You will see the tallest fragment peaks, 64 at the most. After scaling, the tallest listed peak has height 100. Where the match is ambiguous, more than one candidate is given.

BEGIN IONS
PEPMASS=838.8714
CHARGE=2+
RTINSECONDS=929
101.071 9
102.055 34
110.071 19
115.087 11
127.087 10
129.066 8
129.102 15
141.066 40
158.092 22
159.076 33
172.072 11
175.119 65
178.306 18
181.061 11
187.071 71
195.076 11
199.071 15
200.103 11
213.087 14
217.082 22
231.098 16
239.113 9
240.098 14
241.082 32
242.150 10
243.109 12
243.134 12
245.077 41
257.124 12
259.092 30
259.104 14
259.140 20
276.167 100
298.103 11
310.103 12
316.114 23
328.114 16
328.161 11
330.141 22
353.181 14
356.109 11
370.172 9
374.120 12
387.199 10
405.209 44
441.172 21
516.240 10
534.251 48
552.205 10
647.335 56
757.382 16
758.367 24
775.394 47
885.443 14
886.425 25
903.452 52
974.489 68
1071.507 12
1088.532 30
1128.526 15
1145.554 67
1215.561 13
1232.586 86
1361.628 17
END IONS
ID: ADEESGNAQQLEETR
Match confidence: secure
PTMs: none; Chemical formula: C65H105N21O31; Calculated monoisotopic mass: 1675.7285 Da; Matched intensity: 84%; Source protein: Myosin motor domain-containing protein (O3P69_018921, A0AAW0SHC1); Position in protein: 1040-1054; Protein's organism: Scylla paramamosain; Neutral mass: 1675.728 Da
Fragment annotation: 175.119 is y1 | 276.167 is y2 | 405.209 is y3 | 534.251 is y4 | 647.335 is y5 | 775.394 is y6 | 903.452 is y7 | 974.489 is y8 | 1088.532 is y9 | 1145.554 is y10 | 1232.586 is y11 | 1361.628 is y12 | 187.071 is b2 | 316.114 is b3 | 158.092 is y1-NH3 | 259.140 is y2-NH3 | 387.199 is y3-H2O | 516.240 is y4-H2O | 757.382 is y6-H2O | 758.367 is y6-NH3 | 885.443 is y7-H2O | 886.425 is y7-NH3 | 1071.507 is y9-NH3 | 1128.526 is y10-NH3 | 1215.561 is y11-NH3 | 298.103 is b3-H2O | 159.076 is a2 | 172.072 is int(GN) | 199.071 is int(ES-H2O) | 200.103 is int(AQ) | 213.087 is int(ET-H2O) | 217.082 is int(ES) | 231.098 is int(ET) | 241.082 is int(EE-H2O) | 242.150 is int(QL) | 243.109 is int(GNA) | 243.134 is int(LE) | 245.077 is int(DE) | 257.124 is int(QQ) | 259.092 is int(EE) | 259.104 is int(SGN) | 328.161 is int(AQQ) | 330.141 is int(SGNA) | 356.109 is int(DEE-H2O) | 374.120 is int(DEE) | 101.071 is immonium Q | 102.055 is immonium E

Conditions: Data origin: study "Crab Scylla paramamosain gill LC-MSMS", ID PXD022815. The sample was obtained from Scylla paramamosain. Digestion protease: trypsin. Spectra from Orbitrap Fusion Lumos, fragmentation method HCD.